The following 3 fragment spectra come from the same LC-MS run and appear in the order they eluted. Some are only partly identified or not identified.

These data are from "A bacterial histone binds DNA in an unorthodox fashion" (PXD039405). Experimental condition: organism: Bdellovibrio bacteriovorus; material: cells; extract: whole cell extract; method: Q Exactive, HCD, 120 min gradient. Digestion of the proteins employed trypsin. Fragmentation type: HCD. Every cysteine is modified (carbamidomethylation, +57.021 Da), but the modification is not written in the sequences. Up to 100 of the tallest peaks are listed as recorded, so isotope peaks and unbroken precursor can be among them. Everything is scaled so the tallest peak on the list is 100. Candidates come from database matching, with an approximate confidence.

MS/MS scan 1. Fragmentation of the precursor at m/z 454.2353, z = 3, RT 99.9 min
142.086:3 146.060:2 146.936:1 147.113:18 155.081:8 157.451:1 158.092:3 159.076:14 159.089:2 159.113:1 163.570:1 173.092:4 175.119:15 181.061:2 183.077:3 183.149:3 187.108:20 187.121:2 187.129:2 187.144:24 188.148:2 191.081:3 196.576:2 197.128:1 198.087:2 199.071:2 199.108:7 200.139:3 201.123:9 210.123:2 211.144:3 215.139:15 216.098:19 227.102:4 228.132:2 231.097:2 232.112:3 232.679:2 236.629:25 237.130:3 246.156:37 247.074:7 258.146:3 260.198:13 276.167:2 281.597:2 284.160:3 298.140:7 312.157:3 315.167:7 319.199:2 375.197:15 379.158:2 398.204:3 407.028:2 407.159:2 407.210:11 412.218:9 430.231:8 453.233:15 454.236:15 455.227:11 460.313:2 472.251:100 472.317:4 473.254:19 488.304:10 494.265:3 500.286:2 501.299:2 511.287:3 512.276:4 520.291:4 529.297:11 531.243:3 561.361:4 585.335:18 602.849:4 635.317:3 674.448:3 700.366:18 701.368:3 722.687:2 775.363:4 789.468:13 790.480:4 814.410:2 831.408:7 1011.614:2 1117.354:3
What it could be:
  TLSQVMDIPEAR via the M+1 peak | 0.99
Monoisotopic mass: 1358.6864 Da | Bonds covered: 9 of 11 | Protein's organism: Bdellovibrio bacteriovorus
Fragment assignments: 175.119 -> y1 +R, 246.156 -> y2 +A, 375.197 -> y3 +E, 472.251 -> y4 +P, 236.629 -> y4^2, 585.335 -> y5 +I, 700.366 -> y6 +D, 831.408 -> y7 +M, 215.139 -> b2 +TL, 430.231 -> b4 +SQ, 529.297 -> b5 +V, 775.363 -> b7 +MD, 158.092 -> y1-NH3, 197.128 -> b2-H2O, 284.160 -> b3-H2O, 412.218 -> b4-H2O, 511.287 -> b5-H2O, 512.276 -> b5-NH3, 187.144 -> a2, 183.149 -> int IP-CO, 198.087 -> int SQ-H2O, 199.108 -> int PE-CO, 200.139 -> int QV-CO, 201.123 -> int LS, 211.144 -> int IP, 216.098 -> int SQ, 227.102 -> int PE, 228.132 -> int QV, 247.074 -> int MD, 298.140 -> int PEA, 315.167 -> int SQV, 188.148 -> a2 M+1, 237.130 -> y4^2 M+1, 473.254 -> y4 M+1, 701.368 -> y6 M+1

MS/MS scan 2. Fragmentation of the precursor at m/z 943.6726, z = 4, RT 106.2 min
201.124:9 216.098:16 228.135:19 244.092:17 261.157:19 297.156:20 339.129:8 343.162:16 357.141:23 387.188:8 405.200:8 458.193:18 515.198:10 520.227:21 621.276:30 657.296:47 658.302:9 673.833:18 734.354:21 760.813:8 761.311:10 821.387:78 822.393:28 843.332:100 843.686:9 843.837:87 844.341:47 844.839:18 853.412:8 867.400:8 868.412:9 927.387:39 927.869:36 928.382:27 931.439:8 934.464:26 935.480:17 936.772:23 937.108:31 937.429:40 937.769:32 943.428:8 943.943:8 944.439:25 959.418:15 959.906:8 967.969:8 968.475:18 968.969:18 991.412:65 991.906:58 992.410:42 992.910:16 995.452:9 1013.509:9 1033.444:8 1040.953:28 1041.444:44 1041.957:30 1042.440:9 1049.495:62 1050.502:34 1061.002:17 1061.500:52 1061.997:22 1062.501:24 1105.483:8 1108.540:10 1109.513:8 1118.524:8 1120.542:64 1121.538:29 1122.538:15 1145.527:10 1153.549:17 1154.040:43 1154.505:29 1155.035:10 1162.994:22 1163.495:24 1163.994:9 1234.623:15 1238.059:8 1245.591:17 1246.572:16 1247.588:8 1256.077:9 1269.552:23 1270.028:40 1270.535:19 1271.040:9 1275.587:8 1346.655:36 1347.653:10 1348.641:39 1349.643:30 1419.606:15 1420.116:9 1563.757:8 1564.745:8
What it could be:
  GRDEAQPMGDDAHSAM(ox)PAQVQ(deam)DVDLADISLTDEEK | 0.80
  GRDEAQPM(ox)GDDAHSAMPAQVQ(deam)DVDLADISLTDEEK | 0.05
Protein's organism: Bdellovibrio bacteriovorus
Fragment assignments for the leading candidate: 405.200 -> y3 +EEK, 520.227 -> y4 +D, 621.276 -> y5 +T, 734.354 -> y6 +L, 821.387 -> y7 +S, 934.464 -> y8 +I, 1049.495 -> y9 +D, 1120.542 -> y10 +A, 1348.641 -> y12 +DL, 867.400 -> y24^3, 458.193 -> b4, 657.296 -> b6 +AQ, 843.332 -> b16^2, 927.387 -> b18^2 +PA, 991.412 -> b19^2 +Q, 1040.953 -> b20^2 +V, 1105.483 -> b21^2 +Q(deam), 1162.994 -> b22^2 +D, 1270.028 -> b24^2 +VD, 1419.606 -> b27^2 +LAD, 387.188 -> y3-H2O, 1108.540 -> y20-H2O^2, 1256.077 -> y23-H2O^2, 760.813 -> b15-H2O^2, 761.311 -> b15-NH3^2, 201.124 -> int IS, 228.135 -> int QV, 297.156 -> int AQP, 658.302 -> b6 M+1, 822.393 -> y7 M+1, 843.837 -> b16^2 M+1, 844.341 -> b16^2 M+2, 844.839 -> b16^2 M+3, 991.906 -> b19^2 M+1, 992.410 -> b19^2 M+2, 992.910 -> b19^2 M+3, 1050.502 -> y9 M+1, 1121.538 -> y10 M+1, 1122.538 -> y10 M+2, 1163.495 -> b22^2 M+1, 1163.994 -> b22^2 M+2, 1270.535 -> b24^2 M+1, 1271.040 -> b24^2 M+2, 1349.643 -> y12 M+1, 1420.116 -> b27^2 M+1

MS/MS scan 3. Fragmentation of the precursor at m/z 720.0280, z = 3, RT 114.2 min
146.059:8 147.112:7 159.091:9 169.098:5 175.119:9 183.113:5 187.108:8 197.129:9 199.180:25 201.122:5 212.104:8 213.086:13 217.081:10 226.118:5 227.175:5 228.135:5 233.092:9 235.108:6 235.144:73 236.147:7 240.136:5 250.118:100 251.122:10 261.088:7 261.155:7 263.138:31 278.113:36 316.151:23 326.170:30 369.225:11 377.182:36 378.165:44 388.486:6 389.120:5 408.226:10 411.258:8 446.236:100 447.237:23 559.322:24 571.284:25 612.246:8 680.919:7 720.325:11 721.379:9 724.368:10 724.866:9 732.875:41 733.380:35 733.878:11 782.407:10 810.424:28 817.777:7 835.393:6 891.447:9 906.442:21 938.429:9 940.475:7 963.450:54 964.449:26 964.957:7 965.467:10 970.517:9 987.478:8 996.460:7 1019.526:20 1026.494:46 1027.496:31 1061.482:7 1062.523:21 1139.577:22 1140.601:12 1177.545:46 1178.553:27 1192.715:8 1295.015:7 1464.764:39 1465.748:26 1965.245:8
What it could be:
  NYVTDVPDLITDNHIPSSR via the M+2 peak | 0.99
Monoisotopic mass: 2155.0546 Da | Bonds covered: 10 of 18 | Protein's organism: Bdellovibrio bacteriovorus
Fragment assignments: 175.119 -> y1 +R, 446.236 -> y4 +PSS, 559.322 -> y5 +I, 810.424 -> y7 +NH, 1026.494 -> y9 +TD, 1139.577 -> y10 +I, 732.875 -> y13^2 +PDL, 782.407 -> y14^2 +V, 278.113 -> b2 +NY, 377.182 -> b3 +V, 724.368 -> y13-NH3^2, 261.088 -> b2-NH3, 250.118 -> a2, 183.113 -> int VT-H2O, 197.129 -> int VP, 199.180 -> int LI-CO, 201.122 -> int VT, 213.086 -> int PD, 217.081 -> int TD, 227.175 -> int LI, 235.144 -> int YV-CO, 263.138 -> int YV, 316.151 -> int VTD, 326.170 -> int PDL, 236.147 -> int YV-CO M+1, 251.122 -> a2 M+1, 447.237 -> y4 M+1, 724.866 -> y13-NH3^2 M+1, 733.380 -> y13^2 M+1, 733.878 -> y13^2 M+2, 1027.496 -> y9 M+1